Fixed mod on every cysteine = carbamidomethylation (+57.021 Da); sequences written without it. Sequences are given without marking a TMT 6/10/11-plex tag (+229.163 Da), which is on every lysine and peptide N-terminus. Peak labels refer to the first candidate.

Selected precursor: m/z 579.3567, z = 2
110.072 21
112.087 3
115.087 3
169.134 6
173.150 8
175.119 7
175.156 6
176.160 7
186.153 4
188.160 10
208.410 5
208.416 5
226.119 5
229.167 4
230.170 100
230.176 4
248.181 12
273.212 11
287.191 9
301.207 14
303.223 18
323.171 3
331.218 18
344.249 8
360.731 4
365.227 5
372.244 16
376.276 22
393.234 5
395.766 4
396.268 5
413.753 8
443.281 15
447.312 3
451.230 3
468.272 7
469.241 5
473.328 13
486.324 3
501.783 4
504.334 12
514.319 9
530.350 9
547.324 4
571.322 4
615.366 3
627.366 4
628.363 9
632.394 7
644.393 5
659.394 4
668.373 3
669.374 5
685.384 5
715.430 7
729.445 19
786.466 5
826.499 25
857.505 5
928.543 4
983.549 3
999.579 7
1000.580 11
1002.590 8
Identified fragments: {"376.276": "y1", "473.328": "y2", "530.350": "y3", "644.393": "y4", "715.430": "y5", "786.466": "y6", "857.505": "y7", "301.207": "b1", "372.244": "b2", "443.281": "b3", "514.319": "b4", "628.363": "b5", "685.384": "b6", "627.366": "y4-NH3", "273.212": "a1", "344.249": "a2", "486.324": "a4", "230.170": "intact tag"}
Ranking:
  AAAANGPK - near certain, 99%
Mods: only the fixed ones; Chemical formula: C45[13C]8H90N12[15N]2O14; Calculated monoisotopic mass: 1156.6970 Da; Precursor error: +1.6 ppm; Intensity explained: 44%; Species: Homo sapiens; Observed mass: 1156.699 Da; Order not shown by the fragments: none

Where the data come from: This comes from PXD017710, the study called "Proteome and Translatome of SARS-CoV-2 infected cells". Origin (species): Homo sapiens. Sample details: run type: fraction series; material: cells; fraction: 5. Proteolysis: trypsin. Data were collected with HCD fragmentation on Q Exactive HF.